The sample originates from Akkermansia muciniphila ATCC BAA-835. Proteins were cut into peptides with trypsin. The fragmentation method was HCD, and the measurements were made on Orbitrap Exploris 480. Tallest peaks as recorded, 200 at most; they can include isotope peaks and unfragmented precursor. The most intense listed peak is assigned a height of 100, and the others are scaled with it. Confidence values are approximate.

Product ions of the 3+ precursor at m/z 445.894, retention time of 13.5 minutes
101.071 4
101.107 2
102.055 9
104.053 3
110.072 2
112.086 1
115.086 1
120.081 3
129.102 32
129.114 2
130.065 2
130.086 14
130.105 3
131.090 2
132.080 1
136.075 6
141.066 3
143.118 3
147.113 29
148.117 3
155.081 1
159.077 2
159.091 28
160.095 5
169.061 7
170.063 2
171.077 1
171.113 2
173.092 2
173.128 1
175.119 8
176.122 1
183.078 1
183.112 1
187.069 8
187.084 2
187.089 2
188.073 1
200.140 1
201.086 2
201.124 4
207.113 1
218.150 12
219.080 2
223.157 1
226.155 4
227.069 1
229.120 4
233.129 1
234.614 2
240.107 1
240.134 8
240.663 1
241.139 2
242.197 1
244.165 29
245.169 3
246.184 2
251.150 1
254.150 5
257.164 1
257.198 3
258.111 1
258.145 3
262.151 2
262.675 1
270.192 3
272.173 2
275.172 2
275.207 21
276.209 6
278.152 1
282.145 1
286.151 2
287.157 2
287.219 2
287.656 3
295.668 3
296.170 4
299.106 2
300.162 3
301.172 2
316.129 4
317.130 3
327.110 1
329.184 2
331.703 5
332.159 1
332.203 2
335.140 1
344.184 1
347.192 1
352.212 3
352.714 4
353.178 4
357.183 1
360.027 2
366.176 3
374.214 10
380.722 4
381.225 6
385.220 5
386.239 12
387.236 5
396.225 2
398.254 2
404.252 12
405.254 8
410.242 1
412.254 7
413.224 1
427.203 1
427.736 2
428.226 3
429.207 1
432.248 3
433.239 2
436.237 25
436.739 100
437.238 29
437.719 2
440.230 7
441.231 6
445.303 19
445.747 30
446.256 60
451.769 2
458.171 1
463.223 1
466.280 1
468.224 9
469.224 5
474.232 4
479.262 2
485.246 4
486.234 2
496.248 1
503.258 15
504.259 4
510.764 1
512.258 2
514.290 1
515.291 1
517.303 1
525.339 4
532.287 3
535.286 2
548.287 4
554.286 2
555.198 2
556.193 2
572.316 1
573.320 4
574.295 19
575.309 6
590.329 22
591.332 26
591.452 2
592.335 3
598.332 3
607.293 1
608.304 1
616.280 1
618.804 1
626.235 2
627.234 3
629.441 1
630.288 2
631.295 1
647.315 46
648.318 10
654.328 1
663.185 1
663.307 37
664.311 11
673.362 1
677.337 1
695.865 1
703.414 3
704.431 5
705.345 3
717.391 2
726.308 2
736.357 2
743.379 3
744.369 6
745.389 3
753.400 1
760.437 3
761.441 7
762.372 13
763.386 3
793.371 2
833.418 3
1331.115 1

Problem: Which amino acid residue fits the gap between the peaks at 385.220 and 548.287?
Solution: Gap 163.067: tyrosine (Y), residue mass 163.063.

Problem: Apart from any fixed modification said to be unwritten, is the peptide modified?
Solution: The answer is no.

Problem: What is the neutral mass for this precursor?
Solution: Taking the proton mass 1.00728 off the m/z and then multiplying by 3 gives 1334.660 Da.

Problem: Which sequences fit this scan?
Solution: RVEYDVAEAQR
Match confidence: 99%

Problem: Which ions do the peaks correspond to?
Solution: 663.307 = b5 | 574.295 = y5 | 503.258 = y4 | 762.372 = b6 | 664.311 = b5 isotope | 374.214 = y3 | 102.055 = imm. E | 175.119 = y1 | 744.369 = b6-H2O | 136.075 = imm. Y | 385.220 = b3 | 548.287 = b4 | 504.259 = y4 isotope | 485.246 = y4-H2O | 101.071 = imm. Q | 120.081 = b2-NH3²⁺ | 833.418 = b7 | 287.656 = y5²⁺ | 129.114 = a1 | 486.234 = y4-NH3 | 286.151 = y2-NH3 | 112.086 = imm. R-NH3 | 673.362 = y6 | 357.183 = y3-NH3 | 176.122 = y1 isotope | 332.159 = b5²⁺
Likely co-fragmented peptide: EGLWEKK, 2+, precursor 445.24. Ions: 147.113 = y1 | 187.069 = b2 | 275.207 = y2 | 404.252 = y3 | 590.329 = y4 | 703.414 = y5 | 760.437 = y6